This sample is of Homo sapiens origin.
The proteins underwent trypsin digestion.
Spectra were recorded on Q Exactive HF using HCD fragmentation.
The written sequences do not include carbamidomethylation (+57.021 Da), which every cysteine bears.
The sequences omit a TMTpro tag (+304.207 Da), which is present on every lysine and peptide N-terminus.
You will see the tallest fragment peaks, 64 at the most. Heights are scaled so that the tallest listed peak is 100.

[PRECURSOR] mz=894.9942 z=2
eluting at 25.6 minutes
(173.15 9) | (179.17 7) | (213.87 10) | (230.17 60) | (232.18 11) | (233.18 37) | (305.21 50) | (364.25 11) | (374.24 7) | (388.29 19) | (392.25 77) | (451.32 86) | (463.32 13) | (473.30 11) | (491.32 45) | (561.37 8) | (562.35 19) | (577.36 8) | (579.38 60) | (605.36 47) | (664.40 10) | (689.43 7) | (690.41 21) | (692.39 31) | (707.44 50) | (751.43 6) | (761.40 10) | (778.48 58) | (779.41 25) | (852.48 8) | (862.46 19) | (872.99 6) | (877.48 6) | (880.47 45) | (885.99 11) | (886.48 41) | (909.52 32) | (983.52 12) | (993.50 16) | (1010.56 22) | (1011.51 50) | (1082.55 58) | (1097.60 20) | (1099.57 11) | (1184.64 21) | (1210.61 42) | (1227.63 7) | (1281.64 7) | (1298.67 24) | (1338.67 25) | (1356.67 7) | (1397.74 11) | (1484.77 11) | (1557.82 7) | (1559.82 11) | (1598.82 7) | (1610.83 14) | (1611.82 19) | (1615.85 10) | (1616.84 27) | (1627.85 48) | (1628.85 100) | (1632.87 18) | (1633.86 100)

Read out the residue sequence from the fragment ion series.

The neutral mass of the precursor (m/z 894.9942, 2+) is 1787.974 Da.

y ladder, starting at 19.018 for water plus a proton, read from the C-terminus:
y1 451.32: +432.30 = K(+304.21)
y2 579.38: +128.06 = Q
y3 707.44: +128.06 = Q
y4 778.48: +71.04 = A
y5 909.52: +131.04 = M
y6 1010.56: +101.04 = T
y7 1097.60: +87.04 = S
y8 1184.64: +87.04 = S
y9 1298.67: +114.03 = N
y10 1397.74: +99.07 = V
End of the y ladder to MH+: 391.24 = S with the terminal +304.21

b series read N-terminus first; origin at a proton (1.007):
b1 392.25: +391.24 = S with the terminal +304.21
b2 491.32: +99.07 = V
b3 605.36: +114.04 = N
b4 692.39: +87.03 = S
b6 880.47: +188.08 = a gap, perhaps G + M, or S + T
b7 1011.51: +131.04 = M
b8 1082.55: +71.04 = A
b9 1210.61: +128.06 = Q
b10 1338.67: +128.06 = Q
MH+ minus water minus the last b ion: 432.30 = K(+304.21)

With a calculated mass of 1787.970 Da, SVNSSTMAQQK is the matched peptide.

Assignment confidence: very high
Peak annotations:
ion	m/z
y1 +K	451.32
y2 +Q	579.38
y3 +Q	707.44
y4 +A	778.48
y5 +M	909.52
y6 +T	1010.56
y7 +S	1097.60
y8 +S	1184.64
y9 +N	1298.67
y10 +V	1397.74
b1 +S	392.25
b2 +V	491.32
b3 +N	605.36
b4 +S	692.39
b6 +ST	880.47
b7 +M	1011.51
b8 +A	1082.55
b9 +Q	1210.61
b10 +Q	1338.67
y2-H2O	561.37
y2-NH3	562.35
y3-H2O	689.43
y3-NH3	690.41
y9-NH3	1281.64
b2-H2O	473.30
b6-H2O	862.46
b7-H2O	993.50
a1	364.25
a2	463.32
a3	577.36
a4	664.40
a6	852.48
a7	983.52
p-H2O 2+	885.99
p-NH3 2+	886.48
tag ion	305.21